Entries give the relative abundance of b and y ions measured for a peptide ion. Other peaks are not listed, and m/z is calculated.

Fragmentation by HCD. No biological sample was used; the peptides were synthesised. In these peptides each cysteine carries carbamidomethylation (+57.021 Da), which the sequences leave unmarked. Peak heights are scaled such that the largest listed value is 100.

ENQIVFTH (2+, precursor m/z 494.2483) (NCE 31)
```text
- (156.077) 78 (y1)
- (244.093) 14 (b2)
- (252.134) 3 (y4++)
- (257.124) 63 (y2)
- (372.151) 19 (b3)
- (372.706) 2 (y6++)
- (404.193) 84 (y3)
- (503.261) 100 (y4)
- (616.345) 36 (y5)
- (744.404) 9 (y6)
- (858.447) 2 (y7)
```

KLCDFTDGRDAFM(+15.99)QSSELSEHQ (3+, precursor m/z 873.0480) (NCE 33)
```text
- (147.076) 75 (y1)
- (242.186) 16 (b2)
- (284.135) 100 (y2)
- (402.217) 6 (b3)
- (413.178) 13 (y3)
- (500.210) 27 (y4)
- (517.244) 17 (b4)
- (604.772) 5 (b10++)
- (613.294) 10 (y5)
- (713.825) 5 (b12++)
- (742.337) 6 (y6)
- (765.360) 5 (b6)
- (787.342) 6 (b13++)
- (829.369) 10 (y7)
- (851.372) 6 (b14++)
- (869.378) 13 (y15++)
- (880.387) 14 (b7)
- (894.888) 5 (b15++)
- (916.401) 10 (y8)
- (977.416) 6 (y17++)
- (1002.925) 6 (b17++)
```

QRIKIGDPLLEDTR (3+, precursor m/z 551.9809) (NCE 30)
```text
- (276.167) 100 (y2)
- (285.167) 4 (b2)
- (320.219) 6 (b5++)
- (348.729) 4 (b6++)
- (391.194) 6 (y3)
- (398.251) 4 (b3)
- (406.243) 94 (b7++)
- (422.232) 42 (y7++)
- (454.769) 10 (b8++)
- (511.311) 28 (b9++)
- (520.236) 22 (y4)
- (526.346) 8 (b4)
- (567.853) 8 (b10++)
- (632.375) 4 (b11++)
- (633.320) 54 (y5)
- (639.430) 4 (b5)
- (689.888) 52 (b12++)
- (696.452) 4 (b6)
- (746.404) 16 (y6)
- (811.478) 40 (b7)
- (843.457) 64 (y7)
- (1015.505) 6 (y9)
```

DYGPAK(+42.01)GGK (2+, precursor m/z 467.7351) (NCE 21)
```text
- (261.156) 8 (y3)
- (279.098) 31 (b2)
- (300.179) 13 (y6++)
- (328.690) 27 (y7++)
- (336.119) 12 (b3)
- (410.222) 6 (y8++)
- (431.261) 4 (y4)
- (502.298) 3 (y5)
- (504.209) 1 (b5)
- (599.351) 28 (y6)
- (656.373) 100 (y7)
- (674.314) 3 (b6)
```

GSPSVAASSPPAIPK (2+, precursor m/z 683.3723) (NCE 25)
```text
- (147.113) 2 (y1)
- (242.114) 1 (b3)
- (244.166) 75 (y2)
- (329.146) 8 (b4)
- (357.250) 6 (y3)
- (428.214) 22 (b5)
- (499.251) 16 (b6)
- (525.340) 3 (y5)
- (570.288) 16 (b7)
- (611.346) 100 (y13++)
- (622.392) 60 (y6)
- (654.862) 1 (y14++)
- (657.320) 7 (b8)
- (709.424) 32 (y7)
- (744.352) 11 (b9)
- (796.456) 57 (y8)
- (867.493) 60 (y9)
- (938.531) 100 (y10)
- (1009.495) 3 (b12)
- (1037.599) 12 (y11)
- (1122.579) 23 (b13)
- (1124.631) 7 (y12)
- (1221.684) 1 (y13)
```

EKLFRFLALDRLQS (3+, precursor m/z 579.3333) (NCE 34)
```text
- (258.145) 6 (b2)
- (371.229) 12 (b3)
- (503.294) 24 (y4)
- (518.297) 1 (b4)
- (609.851) 47 (y10++)
- (617.353) 1 (b10++)
- (618.321) 25 (y5)
- (674.398) 2 (b5)
- (683.385) 78 (y11++)
- (731.405) 14 (y6)
- (739.928) 100 (y12++)
- (802.442) 11 (y7)
- (803.975) 2 (y13++)
- (915.526) 2 (y8)
- (1005.588) 1 (b8)
- (1062.594) 2 (y9)
```

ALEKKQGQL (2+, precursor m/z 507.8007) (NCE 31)
```text
- (132.102) 9 (y1)
- (185.128) 80 (b2)
- (314.171) 10 (b3)
- (351.219) 11 (y6++)
- (415.740) 30 (y7++)
- (442.253) 16 (b8++)
- (445.241) 9 (y4)
- (472.282) 43 (y8++)
- (573.336) 45 (y5)
- (698.420) 11 (b6)
- (701.430) 61 (y6)
- (755.441) 7 (b7)
- (830.473) 100 (y7)
```

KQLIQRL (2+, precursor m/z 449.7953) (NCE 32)
```text
- (132.102) 3 (y1)
- (257.161) 6 (b2)
- (288.203) 4 (y2)
- (370.245) 4 (b3)
- (384.248) 2 (b6++)
- (416.262) 20 (y3)
- (483.329) 2 (b4)
- (529.346) 49 (y4)
- (642.430) 100 (y5)
- (770.488) 82 (y6)
```

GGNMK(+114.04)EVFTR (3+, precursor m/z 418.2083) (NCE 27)
```text
- (115.050) 9 (b2)
- (175.119) 12 (y1)
- (212.121) 6 (y3++)
- (229.093) 15 (b3)
- (261.655) 2 (y4++)
- (276.167) 24 (y2)
- (360.134) 7 (b4)
- (366.161) 1 (b6++)
- (423.235) 100 (y3)
- (447.246) 7 (y6++)
- (512.766) 5 (y7++)
- (522.303) 36 (y4)
- (569.787) 4 (y8++)
- (602.271) 6 (b5)
- (651.346) 30 (y5)
- (731.314) 15 (b6)
- (830.383) 2 (b7)
- (893.484) 1 (y6)
```

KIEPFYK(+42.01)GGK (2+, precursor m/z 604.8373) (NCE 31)
```text
- (147.113) 4 (y1)
- (204.134) 5 (y2)
- (242.186) 12 (b2)
- (261.156) 18 (y3)
- (371.229) 25 (b3)
- (419.727) 7 (y7++)
- (431.261) 24 (y4)
- (594.325) 19 (y5)
- (615.350) 1 (b5)
- (741.393) 9 (y6)
- (778.413) 2 (b6)
- (838.446) 100 (y7)
- (948.519) 2 (b7)
- (967.488) 45 (y8)
- (1005.540) 1 (b8)
- (1062.562) 2 (b9)
- (1080.572) 23 (y9)
```

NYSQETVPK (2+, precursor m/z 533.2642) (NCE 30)
```text
- (147.113) 8 (y1)
- (244.166) 62 (y2)
- (278.114) 21 (b2)
- (343.234) 7 (y3)
- (365.146) 2 (b3)
- (444.282) 10 (y4)
- (476.243) 7 (y8++)
- (573.324) 11 (y5)
- (701.383) 20 (y6)
- (788.415) 100 (y7)
- (822.363) 1 (b7)
- (951.478) 5 (y8)
```